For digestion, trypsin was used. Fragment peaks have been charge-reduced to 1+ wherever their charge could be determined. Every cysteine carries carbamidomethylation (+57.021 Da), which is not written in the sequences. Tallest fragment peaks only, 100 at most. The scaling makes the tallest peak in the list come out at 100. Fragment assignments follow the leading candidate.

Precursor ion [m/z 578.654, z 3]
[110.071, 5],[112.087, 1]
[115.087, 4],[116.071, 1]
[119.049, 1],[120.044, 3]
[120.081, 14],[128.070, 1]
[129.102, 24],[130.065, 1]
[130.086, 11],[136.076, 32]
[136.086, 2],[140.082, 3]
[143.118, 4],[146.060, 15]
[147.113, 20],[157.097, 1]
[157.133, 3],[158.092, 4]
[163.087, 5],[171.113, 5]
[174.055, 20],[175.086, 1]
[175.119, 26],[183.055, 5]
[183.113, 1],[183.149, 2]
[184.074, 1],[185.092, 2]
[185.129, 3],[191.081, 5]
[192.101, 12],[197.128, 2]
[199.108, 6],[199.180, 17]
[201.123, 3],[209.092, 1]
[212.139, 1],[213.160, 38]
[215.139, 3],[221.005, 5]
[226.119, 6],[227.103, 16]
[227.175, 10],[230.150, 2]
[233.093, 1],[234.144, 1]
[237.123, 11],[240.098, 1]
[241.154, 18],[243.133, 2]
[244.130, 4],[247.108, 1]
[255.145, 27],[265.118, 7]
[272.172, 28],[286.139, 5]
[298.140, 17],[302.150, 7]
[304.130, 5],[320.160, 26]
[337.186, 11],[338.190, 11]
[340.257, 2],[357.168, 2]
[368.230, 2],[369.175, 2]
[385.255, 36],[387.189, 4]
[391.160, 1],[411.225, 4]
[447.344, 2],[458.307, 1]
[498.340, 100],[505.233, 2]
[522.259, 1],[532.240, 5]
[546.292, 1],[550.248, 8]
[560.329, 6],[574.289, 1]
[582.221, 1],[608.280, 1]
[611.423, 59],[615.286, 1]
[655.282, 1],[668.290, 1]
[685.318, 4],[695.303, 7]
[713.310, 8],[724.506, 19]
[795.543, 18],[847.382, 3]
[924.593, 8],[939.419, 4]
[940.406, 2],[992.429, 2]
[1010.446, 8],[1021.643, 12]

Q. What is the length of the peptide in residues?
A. The peptide is 15 residues long.

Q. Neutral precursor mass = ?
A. 1732.940 Da, calculated as (m/z − 1.00728) × 3.

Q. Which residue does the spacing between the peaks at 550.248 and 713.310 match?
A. The interval measures 163.062 and matches tyrosine (Y), residue mass 163.063.

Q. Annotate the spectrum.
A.
175.119	y1 +R
272.172	y2 +P
385.255	y3 +L
498.340	y4 +L
611.423	y5 +I
724.506	y6 +L
795.543	y7 +A
924.593	y8 +E
1021.643	y9 +P
265.118	b2 +YT
550.248	b5 +GLD
713.310	b6 +Y
1010.446	b9 +PEA
158.092	y1-NH3
255.145	y2-NH3
368.230	y3-NH3
247.108	b2-H2O
304.130	b3-H2O
532.240	b5-H2O
695.303	b6-H2O
992.429	b9-H2O
237.123	a2
522.259	a5
685.318	a6
143.118	GL-CO internal
157.133	AL-CO internal
171.113	GL internal
185.129	AL internal
199.108	PE-CO internal
199.180	LI-CO internal
209.092	PE-H2O internal
227.103	PE internal
227.175	LI internal
286.139	GLD internal
298.140	PEA internal
340.257	LIL internal
387.189	TGLD internal
411.225	PEAL internal
112.087	Imm-R-NH3
136.076	Imm-Y

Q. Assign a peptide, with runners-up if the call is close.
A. YTGLDYPEALILLPR
ID confidence: firm